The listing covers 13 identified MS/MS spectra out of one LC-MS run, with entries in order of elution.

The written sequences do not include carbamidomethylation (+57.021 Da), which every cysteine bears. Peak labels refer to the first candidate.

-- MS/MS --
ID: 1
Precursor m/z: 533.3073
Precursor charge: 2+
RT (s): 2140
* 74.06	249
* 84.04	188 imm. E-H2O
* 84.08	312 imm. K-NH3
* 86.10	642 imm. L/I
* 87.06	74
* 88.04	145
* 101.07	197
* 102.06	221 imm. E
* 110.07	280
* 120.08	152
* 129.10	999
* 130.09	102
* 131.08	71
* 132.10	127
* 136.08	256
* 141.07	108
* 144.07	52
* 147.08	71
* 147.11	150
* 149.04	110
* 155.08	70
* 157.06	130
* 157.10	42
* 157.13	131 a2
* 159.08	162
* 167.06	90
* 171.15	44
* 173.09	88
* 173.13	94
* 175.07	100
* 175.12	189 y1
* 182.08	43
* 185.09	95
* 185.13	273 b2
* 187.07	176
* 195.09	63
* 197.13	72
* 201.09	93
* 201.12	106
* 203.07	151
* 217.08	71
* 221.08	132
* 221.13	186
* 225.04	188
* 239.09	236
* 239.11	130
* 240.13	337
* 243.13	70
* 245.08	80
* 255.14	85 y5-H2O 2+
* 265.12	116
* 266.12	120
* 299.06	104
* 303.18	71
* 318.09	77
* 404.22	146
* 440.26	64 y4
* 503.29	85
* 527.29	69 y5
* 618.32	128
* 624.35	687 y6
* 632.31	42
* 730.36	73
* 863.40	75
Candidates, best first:
1. IAEKPSPPAR [99%]

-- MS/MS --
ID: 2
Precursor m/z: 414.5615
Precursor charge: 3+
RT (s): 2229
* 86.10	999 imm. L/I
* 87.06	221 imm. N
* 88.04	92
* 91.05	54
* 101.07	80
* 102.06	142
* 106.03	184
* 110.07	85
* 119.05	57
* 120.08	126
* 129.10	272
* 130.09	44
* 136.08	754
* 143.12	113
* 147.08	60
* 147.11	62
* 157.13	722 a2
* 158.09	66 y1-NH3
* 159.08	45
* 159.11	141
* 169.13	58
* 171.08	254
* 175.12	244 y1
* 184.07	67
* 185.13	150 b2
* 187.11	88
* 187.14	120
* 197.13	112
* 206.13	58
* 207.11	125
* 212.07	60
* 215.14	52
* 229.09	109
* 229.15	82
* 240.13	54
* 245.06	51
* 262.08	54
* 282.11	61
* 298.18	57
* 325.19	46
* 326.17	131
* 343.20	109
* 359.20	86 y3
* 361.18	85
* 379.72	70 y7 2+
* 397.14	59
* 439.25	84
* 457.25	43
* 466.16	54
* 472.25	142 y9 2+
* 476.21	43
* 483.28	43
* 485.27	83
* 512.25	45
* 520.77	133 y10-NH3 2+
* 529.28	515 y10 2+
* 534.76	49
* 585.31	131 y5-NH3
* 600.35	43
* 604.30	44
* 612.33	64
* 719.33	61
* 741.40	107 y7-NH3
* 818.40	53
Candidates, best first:
1. ALNNAGVSRPSR [90%]
Further peaks fit a co-eluting peptide: YASVVDKDGER, 3+, precursor 413.54. Ions: y3 at 361.18; y4 at 476.21; y5 at 604.30; y6 at 719.33; y7 at 818.40

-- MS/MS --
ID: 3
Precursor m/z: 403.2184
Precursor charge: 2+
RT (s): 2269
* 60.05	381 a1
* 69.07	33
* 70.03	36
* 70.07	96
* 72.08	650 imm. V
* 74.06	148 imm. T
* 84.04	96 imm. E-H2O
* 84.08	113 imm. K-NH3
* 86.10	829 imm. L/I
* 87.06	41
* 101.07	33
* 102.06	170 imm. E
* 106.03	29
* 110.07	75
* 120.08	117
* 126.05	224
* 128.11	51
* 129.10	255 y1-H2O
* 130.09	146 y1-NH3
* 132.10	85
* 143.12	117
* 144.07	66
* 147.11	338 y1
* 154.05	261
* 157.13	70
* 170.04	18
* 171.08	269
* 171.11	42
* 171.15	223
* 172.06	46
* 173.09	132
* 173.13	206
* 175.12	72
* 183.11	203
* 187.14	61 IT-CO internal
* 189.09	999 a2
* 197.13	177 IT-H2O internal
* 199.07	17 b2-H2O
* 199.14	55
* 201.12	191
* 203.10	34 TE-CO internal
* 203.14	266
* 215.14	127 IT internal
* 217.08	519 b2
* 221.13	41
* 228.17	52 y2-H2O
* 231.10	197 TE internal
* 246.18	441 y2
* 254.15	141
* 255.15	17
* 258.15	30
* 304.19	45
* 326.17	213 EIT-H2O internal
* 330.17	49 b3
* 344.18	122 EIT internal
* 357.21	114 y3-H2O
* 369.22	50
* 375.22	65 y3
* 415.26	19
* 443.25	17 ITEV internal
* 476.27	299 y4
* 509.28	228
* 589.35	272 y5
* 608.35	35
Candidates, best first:
1. SEITEVK [98%]

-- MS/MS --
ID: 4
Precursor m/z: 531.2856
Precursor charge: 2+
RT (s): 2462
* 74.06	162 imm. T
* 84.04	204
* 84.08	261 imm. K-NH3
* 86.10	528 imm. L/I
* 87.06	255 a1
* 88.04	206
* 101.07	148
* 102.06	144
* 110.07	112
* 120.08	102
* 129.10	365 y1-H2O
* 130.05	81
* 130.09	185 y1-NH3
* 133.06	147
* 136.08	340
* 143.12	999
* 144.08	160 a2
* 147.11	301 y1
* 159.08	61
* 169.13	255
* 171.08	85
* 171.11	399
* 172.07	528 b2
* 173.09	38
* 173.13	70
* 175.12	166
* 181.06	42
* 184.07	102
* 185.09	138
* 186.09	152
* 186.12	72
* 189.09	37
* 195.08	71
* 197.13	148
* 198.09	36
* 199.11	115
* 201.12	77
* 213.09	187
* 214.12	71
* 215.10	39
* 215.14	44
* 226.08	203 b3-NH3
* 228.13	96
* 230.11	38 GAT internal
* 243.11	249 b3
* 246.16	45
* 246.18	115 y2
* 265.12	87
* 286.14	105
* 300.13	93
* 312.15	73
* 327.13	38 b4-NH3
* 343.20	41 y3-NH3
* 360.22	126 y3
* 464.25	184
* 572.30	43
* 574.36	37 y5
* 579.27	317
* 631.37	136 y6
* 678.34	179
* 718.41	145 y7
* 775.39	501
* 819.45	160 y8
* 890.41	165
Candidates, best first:
1. NGATSGTINVK [99%]
Further peaks fit a co-eluting peptide: AVDPVDTTSR, 2+, precursor 530.77. Ions: b2 at 171.11; y1 at 175.12; b3 at 286.14; y4 at 464.25; y5 at 579.27; y6 at 678.34; y7 at 775.39

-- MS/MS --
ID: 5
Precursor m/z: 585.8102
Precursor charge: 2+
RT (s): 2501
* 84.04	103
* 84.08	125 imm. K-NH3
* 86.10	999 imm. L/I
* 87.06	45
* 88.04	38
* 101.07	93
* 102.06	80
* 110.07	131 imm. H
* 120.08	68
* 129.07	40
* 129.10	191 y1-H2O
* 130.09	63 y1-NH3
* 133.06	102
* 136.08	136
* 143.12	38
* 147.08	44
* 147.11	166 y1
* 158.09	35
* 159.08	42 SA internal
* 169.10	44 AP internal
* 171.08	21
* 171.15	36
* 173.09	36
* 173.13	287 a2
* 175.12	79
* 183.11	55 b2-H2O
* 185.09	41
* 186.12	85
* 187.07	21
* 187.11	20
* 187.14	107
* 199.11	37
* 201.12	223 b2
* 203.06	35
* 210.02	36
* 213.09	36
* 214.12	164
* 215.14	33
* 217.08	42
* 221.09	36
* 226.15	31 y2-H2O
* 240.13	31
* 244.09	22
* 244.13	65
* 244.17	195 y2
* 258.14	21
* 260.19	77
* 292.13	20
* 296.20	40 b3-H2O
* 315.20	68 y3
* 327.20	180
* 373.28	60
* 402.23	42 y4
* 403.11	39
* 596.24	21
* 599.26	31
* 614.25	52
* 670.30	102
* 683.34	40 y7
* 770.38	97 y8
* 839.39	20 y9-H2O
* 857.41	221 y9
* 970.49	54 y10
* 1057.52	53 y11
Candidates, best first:
1. ISISSSGHSAPK [99%]

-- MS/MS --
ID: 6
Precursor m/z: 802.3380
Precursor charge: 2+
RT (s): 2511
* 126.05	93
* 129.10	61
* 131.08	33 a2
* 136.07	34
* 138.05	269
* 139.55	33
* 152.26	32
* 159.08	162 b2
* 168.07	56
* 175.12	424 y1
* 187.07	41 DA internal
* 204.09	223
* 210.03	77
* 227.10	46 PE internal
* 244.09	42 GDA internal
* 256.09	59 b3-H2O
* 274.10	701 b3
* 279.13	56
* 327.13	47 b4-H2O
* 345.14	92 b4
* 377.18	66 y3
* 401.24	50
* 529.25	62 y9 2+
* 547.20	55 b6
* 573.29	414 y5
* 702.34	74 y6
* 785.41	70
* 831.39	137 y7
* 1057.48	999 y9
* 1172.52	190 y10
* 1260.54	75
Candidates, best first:
1. TGDASDPEEEPVSDR [99%]

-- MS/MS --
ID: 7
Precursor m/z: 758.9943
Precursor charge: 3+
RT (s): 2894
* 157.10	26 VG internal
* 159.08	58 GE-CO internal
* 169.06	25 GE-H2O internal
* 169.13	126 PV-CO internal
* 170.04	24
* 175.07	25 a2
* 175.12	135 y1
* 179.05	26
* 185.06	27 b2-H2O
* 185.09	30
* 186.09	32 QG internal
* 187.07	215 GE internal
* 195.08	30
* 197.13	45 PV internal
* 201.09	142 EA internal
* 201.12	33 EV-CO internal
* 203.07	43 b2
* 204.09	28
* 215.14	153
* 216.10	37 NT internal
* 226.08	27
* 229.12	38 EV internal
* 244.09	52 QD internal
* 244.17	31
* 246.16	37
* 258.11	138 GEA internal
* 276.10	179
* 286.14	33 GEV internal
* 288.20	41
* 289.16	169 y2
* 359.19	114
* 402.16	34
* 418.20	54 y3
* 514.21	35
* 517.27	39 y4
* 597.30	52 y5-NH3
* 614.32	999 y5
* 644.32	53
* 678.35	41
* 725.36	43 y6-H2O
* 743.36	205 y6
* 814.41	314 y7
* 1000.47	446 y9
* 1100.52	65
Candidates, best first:
1. DSNSNTQDQGEVGEAEPVENR [90%]

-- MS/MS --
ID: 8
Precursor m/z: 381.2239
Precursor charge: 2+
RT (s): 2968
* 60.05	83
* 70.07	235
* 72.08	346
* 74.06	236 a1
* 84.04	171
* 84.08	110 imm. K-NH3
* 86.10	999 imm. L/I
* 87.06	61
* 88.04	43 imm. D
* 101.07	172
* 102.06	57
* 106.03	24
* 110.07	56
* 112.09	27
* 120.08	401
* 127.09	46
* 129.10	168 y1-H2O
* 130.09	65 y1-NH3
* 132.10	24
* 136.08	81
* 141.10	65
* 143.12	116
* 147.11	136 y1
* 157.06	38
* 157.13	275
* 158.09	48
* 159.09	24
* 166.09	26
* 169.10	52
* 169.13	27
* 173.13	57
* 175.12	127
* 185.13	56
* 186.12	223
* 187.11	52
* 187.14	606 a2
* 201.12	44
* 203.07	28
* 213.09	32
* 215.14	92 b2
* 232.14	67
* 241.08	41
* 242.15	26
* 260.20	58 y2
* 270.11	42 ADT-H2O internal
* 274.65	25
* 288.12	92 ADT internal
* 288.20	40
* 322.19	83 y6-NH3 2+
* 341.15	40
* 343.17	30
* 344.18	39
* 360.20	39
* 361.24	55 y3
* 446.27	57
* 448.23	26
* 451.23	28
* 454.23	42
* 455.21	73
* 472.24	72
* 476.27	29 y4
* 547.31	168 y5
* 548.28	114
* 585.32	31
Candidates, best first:
1. TLADTLK [98%]

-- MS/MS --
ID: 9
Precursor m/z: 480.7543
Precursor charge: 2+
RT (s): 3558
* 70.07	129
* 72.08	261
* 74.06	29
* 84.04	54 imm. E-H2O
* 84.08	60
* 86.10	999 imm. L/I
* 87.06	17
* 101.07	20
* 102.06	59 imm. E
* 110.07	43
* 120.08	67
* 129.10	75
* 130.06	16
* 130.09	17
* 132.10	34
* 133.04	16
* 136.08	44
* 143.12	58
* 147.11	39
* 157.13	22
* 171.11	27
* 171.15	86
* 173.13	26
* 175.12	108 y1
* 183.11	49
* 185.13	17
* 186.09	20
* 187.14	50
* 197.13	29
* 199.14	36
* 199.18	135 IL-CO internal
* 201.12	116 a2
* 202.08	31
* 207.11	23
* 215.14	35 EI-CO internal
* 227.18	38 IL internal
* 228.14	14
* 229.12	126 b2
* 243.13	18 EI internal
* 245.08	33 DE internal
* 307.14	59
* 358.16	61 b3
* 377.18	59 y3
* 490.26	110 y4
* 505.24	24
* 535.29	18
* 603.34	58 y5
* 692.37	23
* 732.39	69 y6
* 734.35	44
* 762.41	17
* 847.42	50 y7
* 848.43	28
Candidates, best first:
1. LDEILSDR [99%]

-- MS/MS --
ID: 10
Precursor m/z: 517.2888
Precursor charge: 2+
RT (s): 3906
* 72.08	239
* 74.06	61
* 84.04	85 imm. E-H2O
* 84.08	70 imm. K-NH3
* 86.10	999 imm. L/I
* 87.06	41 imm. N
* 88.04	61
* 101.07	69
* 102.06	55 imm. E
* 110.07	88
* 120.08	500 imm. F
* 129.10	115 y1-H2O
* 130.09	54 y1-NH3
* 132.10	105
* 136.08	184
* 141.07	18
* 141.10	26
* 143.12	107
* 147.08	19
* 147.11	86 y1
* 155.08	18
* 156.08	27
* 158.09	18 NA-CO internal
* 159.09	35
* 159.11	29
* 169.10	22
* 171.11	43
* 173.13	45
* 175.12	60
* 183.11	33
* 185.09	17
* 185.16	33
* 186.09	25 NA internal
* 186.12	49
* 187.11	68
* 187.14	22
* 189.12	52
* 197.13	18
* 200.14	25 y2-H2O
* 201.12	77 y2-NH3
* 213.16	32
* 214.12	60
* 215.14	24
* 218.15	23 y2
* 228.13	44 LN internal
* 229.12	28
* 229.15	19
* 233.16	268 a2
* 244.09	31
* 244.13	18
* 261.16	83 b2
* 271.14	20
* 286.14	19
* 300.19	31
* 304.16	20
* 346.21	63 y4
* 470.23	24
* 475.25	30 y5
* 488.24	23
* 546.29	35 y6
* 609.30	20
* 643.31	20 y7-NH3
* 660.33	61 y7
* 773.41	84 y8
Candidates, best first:
1. LFLNAEGAAK [99%]

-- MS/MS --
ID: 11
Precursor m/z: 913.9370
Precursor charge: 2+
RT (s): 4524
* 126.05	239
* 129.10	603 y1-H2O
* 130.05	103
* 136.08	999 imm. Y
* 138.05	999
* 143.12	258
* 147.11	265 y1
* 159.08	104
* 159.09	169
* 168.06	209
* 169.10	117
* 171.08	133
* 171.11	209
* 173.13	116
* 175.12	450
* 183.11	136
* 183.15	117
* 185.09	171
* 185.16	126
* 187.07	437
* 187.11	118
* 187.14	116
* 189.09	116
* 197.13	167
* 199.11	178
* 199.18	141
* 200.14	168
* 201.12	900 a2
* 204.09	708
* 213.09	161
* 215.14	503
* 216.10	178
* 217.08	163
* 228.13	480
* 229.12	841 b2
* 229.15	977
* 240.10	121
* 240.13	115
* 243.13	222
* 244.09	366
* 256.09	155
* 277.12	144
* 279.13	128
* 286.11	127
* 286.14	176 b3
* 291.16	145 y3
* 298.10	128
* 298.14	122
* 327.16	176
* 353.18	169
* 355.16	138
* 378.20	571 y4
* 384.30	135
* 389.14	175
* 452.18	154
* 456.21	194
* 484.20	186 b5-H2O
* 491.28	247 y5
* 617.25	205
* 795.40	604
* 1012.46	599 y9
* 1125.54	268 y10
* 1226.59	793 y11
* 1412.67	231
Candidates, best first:
1. VEGESVTLDQYDISGSK [99%]

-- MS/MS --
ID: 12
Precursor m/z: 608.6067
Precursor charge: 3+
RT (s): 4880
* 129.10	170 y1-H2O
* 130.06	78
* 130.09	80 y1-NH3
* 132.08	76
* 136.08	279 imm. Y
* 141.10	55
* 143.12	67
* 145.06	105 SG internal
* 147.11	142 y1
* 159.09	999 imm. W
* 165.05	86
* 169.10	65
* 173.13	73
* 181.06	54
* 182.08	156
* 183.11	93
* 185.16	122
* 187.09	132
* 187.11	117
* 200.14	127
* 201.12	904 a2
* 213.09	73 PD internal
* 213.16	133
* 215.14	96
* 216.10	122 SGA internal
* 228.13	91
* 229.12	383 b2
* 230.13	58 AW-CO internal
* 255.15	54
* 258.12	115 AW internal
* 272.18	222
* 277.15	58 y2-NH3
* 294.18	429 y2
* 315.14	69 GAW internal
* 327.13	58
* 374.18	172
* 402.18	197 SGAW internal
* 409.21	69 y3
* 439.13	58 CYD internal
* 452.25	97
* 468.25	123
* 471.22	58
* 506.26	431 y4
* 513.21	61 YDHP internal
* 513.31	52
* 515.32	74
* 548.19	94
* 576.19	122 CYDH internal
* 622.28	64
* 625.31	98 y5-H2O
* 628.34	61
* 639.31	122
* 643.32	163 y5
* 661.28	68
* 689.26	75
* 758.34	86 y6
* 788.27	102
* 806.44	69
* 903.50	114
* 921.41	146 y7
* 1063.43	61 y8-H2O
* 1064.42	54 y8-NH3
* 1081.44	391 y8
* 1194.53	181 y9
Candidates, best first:
1. VESGAWICYDHPDFK [99%]

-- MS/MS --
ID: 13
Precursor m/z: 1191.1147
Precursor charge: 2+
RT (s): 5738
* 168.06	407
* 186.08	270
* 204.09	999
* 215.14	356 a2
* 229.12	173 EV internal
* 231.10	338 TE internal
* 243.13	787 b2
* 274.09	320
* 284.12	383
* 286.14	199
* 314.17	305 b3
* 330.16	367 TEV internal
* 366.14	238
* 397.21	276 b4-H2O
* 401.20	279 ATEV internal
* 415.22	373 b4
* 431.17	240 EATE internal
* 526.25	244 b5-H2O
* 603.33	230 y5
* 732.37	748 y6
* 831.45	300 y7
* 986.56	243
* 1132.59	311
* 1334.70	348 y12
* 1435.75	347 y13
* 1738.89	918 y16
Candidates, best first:
1. LEATEVTTTTTTTTVVEEVVEK [90%]

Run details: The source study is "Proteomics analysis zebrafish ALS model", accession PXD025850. Taxonomy: Danio rerio. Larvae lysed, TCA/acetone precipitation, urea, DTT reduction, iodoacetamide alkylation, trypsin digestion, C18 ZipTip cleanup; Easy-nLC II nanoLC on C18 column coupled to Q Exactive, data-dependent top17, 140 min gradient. Conditions of this sample: material: whole larvae; time: 6 days post fertilization. Proteins were proteolysed with trypsin. Instrument | Q Exactive.